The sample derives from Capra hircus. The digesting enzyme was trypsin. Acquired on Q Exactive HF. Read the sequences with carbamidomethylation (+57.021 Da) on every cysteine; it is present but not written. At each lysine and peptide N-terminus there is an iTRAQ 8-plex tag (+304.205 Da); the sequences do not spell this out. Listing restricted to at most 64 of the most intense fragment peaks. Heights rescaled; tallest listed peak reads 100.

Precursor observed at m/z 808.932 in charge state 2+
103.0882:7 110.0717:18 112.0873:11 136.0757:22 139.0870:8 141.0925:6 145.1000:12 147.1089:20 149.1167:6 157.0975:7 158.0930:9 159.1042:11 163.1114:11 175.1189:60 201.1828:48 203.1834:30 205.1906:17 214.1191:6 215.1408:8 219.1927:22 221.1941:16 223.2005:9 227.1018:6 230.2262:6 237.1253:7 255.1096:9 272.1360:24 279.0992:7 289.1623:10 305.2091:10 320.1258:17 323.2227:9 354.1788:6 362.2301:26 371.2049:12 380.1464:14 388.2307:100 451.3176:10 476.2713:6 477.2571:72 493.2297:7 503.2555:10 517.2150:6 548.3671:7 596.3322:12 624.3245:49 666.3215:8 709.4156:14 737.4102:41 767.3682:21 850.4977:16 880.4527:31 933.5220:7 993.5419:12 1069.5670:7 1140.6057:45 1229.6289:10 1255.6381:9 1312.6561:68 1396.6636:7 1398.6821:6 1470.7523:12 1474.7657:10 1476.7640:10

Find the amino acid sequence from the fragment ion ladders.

The precursor ion at m/z 808.932 carries charge 2+, so its neutral mass is 1615.849 Da.

y ladder, read from the C-terminal end, beginning with water plus a proton (19.018):
y1 175.1189: +156.1011 = R
y2 289.1623: +114.0434 = N
y3 388.2307: +99.0684 = V
y4 503.2555: +115.0248 = D
y5 666.3215: +163.0660 = Y
y6 767.3682: +101.0467 = T
y7 880.4527: +113.0845 = L/I
y8 993.5419: +113.0892 = L/I
y9 1140.6057: +147.0638 = F
y10 1255.6381: +115.0324 = D
Going from the last y ion to the whole peptide (MH+): 361.22 = G with the terminal +304.21

b ladder, read from the N-terminal end, beginning with a proton (1.007):
b1 362.2301: +361.2228 = G with the terminal +304.21
b2 477.2571: +115.0270 = D
b3 624.3245: +147.0674 = F
b4 737.4102: +113.0857 = L/I
b5 850.4977: +113.0875 = L/I
b? 1229.6289: +379.1312 = an open gap
Last b ion to whole peptide (MH+, less water): 369.22 = an open gap

Peptide: GDFIITYDVNR | calculated mass: 1615.851 Da. The masses do not tell L from I, so that choice is not read from the ladders.

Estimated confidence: near certain, 99%
Assigned peaks:
m/z 112.0873: imm(R-NH3)
m/z 136.0757: imm(Y)
m/z 158.0930: y1-NH3
m/z 175.1189: y1
m/z 214.1191: internal VN
m/z 215.1408: internal IT
m/z 272.1360: y2-NH3
m/z 279.0992: internal YD
m/z 289.1623: y2
m/z 362.2301: b1
m/z 371.2049: y3-NH3
m/z 380.1464: internal TYD
m/z 388.2307: y3
m/z 477.2571: b2
m/z 493.2297: internal ITYD
m/z 503.2555: y4
m/z 596.3322: a3
m/z 624.3245: b3
m/z 666.3215: y5
m/z 709.4156: a4
m/z 737.4102: b4
m/z 767.3682: y6
m/z 850.4977: b5
m/z 880.4527: y7
m/z 933.5220: b6-H2O
m/z 993.5419: y8
m/z 1140.6057: y9
m/z 1229.6289: b8
m/z 1255.6381: y10